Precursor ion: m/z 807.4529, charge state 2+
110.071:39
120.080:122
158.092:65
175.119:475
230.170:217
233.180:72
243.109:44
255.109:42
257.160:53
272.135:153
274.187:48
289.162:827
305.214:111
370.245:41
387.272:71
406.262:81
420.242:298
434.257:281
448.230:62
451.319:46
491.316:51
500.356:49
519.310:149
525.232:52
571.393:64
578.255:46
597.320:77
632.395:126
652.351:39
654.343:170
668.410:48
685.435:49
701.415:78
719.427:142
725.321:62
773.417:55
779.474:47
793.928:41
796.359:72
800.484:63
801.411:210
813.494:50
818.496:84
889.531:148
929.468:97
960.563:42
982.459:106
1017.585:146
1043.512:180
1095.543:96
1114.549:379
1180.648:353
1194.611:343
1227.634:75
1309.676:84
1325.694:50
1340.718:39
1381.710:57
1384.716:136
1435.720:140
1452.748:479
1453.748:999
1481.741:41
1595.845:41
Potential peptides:
1) [TMTpro]-EYGFQNAILVR | 0.60
2) [TMTpro]-EYGFQNALIVR | 0.40
Neutral mass: 1612.891 Da
Identified fragments for the leading candidate: 120.08 = imm. F; 158.09 = y1-NH3; 175.12 = y1; 257.16 = y2-NH3; 274.19 = y2; 305.21 = tag ion; 370.25 = y3-NH3; 387.27 = y3; 406.26 = a1; 434.26 = b1; 500.36 = y4; 571.39 = y5; 597.32 = b2; 654.34 = b3; 668.41 = y6-NH3; 685.44 = y6; 773.42 = a4; 801.41 = b4; 813.49 = y7; 929.47 = b5; 960.56 = y8; 1017.59 = y9; 1043.51 = b6; 1114.55 = b7; 1180.65 = y10; 1227.63 = b8; 1340.72 = b9

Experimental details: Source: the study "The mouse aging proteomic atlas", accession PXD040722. Source species: Mus musculus. Sample conditions: strain: C57BL/6J; genotype: wild type; mixed in run: ages 6, 15, 24 and 30 months. The digestion used trypsin. The experiment used Orbitrap Fusion Lumos as its mass spectrometer.